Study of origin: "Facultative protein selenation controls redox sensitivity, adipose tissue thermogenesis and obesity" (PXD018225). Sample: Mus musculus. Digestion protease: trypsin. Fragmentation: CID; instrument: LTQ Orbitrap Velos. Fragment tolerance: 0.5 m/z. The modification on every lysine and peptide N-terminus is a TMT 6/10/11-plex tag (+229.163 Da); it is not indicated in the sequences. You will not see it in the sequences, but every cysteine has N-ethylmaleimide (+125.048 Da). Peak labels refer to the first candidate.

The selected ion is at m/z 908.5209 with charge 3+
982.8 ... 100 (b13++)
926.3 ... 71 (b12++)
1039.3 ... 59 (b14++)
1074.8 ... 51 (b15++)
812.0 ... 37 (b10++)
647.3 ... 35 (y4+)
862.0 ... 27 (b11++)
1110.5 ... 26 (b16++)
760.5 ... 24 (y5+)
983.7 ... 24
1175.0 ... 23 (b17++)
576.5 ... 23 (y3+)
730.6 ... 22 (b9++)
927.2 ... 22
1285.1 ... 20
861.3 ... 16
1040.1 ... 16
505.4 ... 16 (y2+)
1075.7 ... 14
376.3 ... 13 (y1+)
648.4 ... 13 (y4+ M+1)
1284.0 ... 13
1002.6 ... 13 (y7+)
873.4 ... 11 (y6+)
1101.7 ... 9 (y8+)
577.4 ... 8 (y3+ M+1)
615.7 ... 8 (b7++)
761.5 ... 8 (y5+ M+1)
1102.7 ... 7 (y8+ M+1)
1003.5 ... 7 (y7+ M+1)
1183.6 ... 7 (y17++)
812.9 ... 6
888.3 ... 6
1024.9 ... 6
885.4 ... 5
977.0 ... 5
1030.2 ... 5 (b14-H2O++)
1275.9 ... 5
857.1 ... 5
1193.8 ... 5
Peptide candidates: {"EAAIKEETEYVELLAAEK": "99%"}
Modified residues: only the fixed ones; Molecular formula: C114[13C]12H206N23[15N]3O39; Calculated monoisotopic mass: 2722.5249 Da; Bonds covered: 11 of 17; Protein: Transmembrane and coiled-coil domain-containing protein 3 (Tmco3, Q8BH01); Protein's organism: Mus musculus